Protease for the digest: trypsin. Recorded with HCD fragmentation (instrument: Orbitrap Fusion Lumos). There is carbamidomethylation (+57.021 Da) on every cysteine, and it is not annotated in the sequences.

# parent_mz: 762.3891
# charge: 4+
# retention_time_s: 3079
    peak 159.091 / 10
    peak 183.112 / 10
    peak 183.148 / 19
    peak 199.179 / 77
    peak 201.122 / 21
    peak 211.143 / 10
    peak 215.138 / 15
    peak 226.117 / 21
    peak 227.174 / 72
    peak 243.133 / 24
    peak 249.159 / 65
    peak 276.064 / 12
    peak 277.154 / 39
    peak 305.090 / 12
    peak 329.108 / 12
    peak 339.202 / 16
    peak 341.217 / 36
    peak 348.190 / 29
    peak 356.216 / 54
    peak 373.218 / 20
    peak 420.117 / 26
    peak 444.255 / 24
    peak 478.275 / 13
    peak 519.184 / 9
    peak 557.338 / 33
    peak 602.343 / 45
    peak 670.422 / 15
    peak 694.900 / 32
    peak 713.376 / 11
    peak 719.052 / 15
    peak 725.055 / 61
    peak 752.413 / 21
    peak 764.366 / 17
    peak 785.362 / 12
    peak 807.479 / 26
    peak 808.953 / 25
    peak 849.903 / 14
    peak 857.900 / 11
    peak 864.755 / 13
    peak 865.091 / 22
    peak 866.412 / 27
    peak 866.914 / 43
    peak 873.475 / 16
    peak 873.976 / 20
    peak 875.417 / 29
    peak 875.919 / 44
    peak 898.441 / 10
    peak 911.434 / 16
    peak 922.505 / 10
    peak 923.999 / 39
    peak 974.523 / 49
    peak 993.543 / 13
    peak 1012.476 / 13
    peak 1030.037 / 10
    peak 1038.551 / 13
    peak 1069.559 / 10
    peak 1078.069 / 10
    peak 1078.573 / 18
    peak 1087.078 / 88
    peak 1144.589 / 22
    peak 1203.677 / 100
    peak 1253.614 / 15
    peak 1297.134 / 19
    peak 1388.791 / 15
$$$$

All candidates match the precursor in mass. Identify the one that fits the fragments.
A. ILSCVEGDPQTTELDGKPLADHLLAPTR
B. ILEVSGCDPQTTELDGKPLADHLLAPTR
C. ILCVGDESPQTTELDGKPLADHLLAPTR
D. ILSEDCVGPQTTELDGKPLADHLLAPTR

Answer: B
A count of matched b and y ions gives 21 for A, 23 for B, 20 for C and 20 for D.

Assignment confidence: 0.99
Marked peaks: 183.148 internal PL-CO, 199.179 a2, 211.143 internal PL, 215.138 internal LE-CO, 226.117 internal PQ, 227.174 b2, 243.133 internal LE, 276.064 internal CD, 305.090 internal SGC, 356.216 b3, 373.218 y3, 420.117 internal SGCD, 444.255 y4, 557.338 y5, 602.343 y11++, 670.422 y6, 694.900 y13++, 725.055 y20+++, 752.413 y14++, 807.479 y7, 808.953 y15++, 864.755 y24+++, 865.091 y24+++ 13C, 873.475 y16++, 873.976 y16++ 13C, 922.505 y8, 923.999 y17++, 974.523 y18++, 993.543 y9, 1030.037 y19-NH3++, 1038.551 y19++, 1078.069 y20-H2O++, 1078.573 y20-NH3++, 1087.078 y20++, 1144.589 y21++, 1203.677 y11, 1388.791 y13